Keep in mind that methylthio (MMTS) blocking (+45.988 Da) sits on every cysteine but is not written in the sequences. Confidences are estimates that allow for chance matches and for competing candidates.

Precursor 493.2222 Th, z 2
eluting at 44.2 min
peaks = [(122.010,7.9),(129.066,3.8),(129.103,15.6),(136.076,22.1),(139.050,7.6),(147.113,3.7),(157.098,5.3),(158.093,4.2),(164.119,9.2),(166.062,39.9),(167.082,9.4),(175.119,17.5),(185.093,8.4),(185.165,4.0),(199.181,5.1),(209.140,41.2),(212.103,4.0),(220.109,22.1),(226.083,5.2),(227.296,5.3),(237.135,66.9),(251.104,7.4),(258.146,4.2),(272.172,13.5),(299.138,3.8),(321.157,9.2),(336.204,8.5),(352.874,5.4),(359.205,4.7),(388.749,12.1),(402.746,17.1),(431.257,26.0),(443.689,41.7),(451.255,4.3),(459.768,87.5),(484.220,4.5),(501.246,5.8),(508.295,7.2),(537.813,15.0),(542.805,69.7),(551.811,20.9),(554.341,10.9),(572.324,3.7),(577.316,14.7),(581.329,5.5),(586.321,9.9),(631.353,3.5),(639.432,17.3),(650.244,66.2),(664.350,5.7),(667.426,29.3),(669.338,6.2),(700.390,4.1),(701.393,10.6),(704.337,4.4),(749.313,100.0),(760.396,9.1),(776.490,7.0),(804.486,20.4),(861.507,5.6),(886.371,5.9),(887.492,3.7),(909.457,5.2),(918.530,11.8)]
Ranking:
  VHVCYYR | 99%
Elemental formula: C44H64N12O10S2 | Calculated mass: 984.4310 Da | Precursor mass error: -1.1 ppm | Intensity explained: 38% | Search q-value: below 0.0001 | Residues the ladder does not order: none
Assignments: 175.119 is y1; 501.246 is y3; 650.244 is y4; 749.313 is y5; 886.371 is y6; 443.689 is y6²⁺; 237.135 is b2; 336.204 is b3; 158.093 is y1-NH3; 321.157 is y2-NH3; 209.140 is a2; 484.220 is prec-H2O²⁺; 136.076 is immonium Y

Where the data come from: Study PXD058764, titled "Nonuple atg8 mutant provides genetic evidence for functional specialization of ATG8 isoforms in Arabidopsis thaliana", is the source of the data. The sample analysed here came from Arabidopsis thaliana. Recorded for this sample: strain: Col-0; material: seedlings, 7-day-old; extract: streptavidin pull-down of biotinylated proteins, on-bead trypsin digest. Digestion of the proteins employed trypsin. How were the spectra acquired? On Orbitrap Exploris 480, using HCD.